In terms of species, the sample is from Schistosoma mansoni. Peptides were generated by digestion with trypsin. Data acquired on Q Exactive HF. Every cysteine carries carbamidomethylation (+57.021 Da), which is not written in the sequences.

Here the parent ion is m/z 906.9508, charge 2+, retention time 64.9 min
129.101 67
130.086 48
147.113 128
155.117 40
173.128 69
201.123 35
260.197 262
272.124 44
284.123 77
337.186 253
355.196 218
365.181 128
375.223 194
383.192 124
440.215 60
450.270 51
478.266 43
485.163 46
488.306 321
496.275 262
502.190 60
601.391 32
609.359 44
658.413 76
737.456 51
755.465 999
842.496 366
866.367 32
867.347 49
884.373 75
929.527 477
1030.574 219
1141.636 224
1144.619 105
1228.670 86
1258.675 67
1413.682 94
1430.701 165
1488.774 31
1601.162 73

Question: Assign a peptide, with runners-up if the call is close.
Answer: [-17.0265]-QATVGDNNTSSPGILDLK
Probability: 99%
Next best: none found

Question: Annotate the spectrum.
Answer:
129.10 → y1-H2O
130.09 → y1-NH3
147.11 → y1
173.13 → TV-CO internal
201.12 → TV internal
260.20 → y2
272.12 → VGD internal
284.12 → b3
355.20 → a4
365.18 → b4-H2O
375.22 → y3
383.19 → b4
440.22 → b5
488.31 → y4
496.28 → PGILD internal
601.39 → y5
609.36 → PGILDL internal
658.41 → y6
737.46 → y7-H2O
755.47 → y7
842.50 → y8
866.37 → b9-H2O
867.35 → b9-NH3
884.37 → b9
929.53 → y9
1030.57 → y10
1144.62 → y11
1413.68 → y14-NH3
1430.70 → y14

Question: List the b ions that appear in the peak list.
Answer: b3, b4, b5 and b9.